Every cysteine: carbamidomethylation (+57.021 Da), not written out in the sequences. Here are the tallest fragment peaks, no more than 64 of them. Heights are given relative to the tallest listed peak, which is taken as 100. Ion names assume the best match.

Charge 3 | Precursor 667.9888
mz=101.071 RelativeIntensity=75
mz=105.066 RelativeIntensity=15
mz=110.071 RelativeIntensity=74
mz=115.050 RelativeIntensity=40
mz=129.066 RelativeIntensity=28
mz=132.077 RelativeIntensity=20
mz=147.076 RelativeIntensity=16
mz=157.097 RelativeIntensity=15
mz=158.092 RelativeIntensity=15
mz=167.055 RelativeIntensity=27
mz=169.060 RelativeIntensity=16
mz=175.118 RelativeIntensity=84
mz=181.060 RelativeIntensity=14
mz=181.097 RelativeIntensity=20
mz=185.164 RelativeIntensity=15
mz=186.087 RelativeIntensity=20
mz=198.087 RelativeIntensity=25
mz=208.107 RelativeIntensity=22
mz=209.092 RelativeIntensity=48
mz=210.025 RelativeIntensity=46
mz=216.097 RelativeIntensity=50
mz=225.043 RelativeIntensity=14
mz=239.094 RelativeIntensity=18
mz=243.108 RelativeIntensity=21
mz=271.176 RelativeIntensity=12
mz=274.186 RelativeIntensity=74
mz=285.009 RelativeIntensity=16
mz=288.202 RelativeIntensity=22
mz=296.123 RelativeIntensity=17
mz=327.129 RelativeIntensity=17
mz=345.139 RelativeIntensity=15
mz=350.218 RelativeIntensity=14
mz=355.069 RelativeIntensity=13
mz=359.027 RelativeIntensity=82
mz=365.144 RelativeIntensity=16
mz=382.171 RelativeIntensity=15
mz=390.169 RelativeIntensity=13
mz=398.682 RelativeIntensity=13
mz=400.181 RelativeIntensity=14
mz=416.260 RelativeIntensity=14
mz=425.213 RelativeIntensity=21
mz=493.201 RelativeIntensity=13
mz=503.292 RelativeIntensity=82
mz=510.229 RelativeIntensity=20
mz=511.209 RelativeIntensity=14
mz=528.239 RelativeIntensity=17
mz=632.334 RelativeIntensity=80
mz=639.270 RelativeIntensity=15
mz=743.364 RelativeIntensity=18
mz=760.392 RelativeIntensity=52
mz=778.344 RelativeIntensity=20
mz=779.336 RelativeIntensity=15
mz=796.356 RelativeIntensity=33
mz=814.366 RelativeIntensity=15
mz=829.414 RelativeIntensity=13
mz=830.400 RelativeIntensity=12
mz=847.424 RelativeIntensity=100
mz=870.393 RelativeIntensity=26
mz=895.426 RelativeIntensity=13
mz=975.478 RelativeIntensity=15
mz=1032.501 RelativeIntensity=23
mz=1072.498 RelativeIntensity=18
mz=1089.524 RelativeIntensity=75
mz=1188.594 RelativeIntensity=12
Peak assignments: 101.071 a1, 115.050 internal-GG, 157.097 internal-VG, 158.092 y1-NH3, 175.118 y1, 186.087 internal-QG, 198.087 internal-SQ-H2O, 208.107 b2-H2O, 209.092 b2-NH3, 216.097 internal-SQ, 243.108 internal-GGQ, 271.176 y2-NH3, 288.202 y2, 296.123 b3-NH3, 327.129 internal-SQE-H2O, 345.139 internal-SQE, 382.171 b4-H2O, 400.181 b4, 416.260 y3, 503.292 y4, 510.229 b5-H2O, 511.209 b5-NH3, 528.239 b5, 632.334 y5, 639.270 b6-NH3, 743.364 y6-NH3, 760.392 y6, 796.356 b8-H2O, 814.366 b8, 829.414 y7-H2O, 830.400 y7-NH3, 847.424 y7, 895.426 b9-H2O, 975.478 y8, 1032.501 y9, 1072.498 y10-NH3, 1089.524 y10, 1188.594 y11
Ranked matches:
1) QPSSQQGTVGGQSQESQLR [0.99]
Calculated monoisotopic mass: 2000.9512 Da
Precursor mass error: -3.3 ppm
Share of listed intensity explained: 64%
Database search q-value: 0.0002

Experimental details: The analysed material came from Rattus norvegicus. Recorded for this sample: method: nanoLC-MS/MS, data-dependent acquisition, label-free. The digestion used trypsin.